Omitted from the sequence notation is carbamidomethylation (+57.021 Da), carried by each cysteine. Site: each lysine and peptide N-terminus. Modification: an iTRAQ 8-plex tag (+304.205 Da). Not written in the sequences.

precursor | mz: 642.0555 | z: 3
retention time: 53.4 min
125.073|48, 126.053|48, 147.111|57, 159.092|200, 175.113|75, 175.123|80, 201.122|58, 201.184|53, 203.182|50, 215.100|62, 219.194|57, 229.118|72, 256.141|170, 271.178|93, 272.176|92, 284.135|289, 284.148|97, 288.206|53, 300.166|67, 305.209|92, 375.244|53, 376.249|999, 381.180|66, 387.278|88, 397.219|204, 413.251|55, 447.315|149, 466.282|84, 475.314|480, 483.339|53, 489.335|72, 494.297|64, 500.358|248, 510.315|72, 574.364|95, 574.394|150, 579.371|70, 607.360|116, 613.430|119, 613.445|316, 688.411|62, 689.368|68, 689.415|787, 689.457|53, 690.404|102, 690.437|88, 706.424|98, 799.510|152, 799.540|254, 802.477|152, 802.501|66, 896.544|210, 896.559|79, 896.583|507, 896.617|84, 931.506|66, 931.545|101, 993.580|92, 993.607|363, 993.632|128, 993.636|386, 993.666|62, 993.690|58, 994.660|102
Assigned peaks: 159.092 Imm-W, 175.123 y(1), 229.118 internal-DL, 271.178 y(2)-NH3, 288.206 y(2), 376.249 b(1), 387.278 y(3), 447.315 a(2), 475.314 b(2), 483.339 y(4)-NH3, 500.358 y(4), 574.394 b(3), 607.360 internal-PPWIL, 613.445 y(5), 689.415 b(4), 799.510 y(6), 802.501 b(5), 896.583 y(7), 931.545 b(6), 993.632 y(8)
Ranked matches:
1. AVVDLEPPWILVLR (99%)
Modifications: only the fixed ones
Chemical formula: C85[13C]7H150N21[15N]O22
Calculated mass: 1923.1500 Da
Precursor mass error: -2.8 ppm
Share of listed intensity explained: 51%
Bonds covered: 13 of 13
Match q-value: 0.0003
Protein: Ig-like domain-containing protein (FCGR2B, A0ABI7XBL7)
Order not shown by the fragments: none

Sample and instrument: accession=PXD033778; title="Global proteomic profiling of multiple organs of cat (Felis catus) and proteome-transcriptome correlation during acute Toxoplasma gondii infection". Species: Felis catus. Experimental condition: time: 7 days post-infection. Proteolytic enzyme: trypsin. The mass spectrometer was TripleTOF 5600.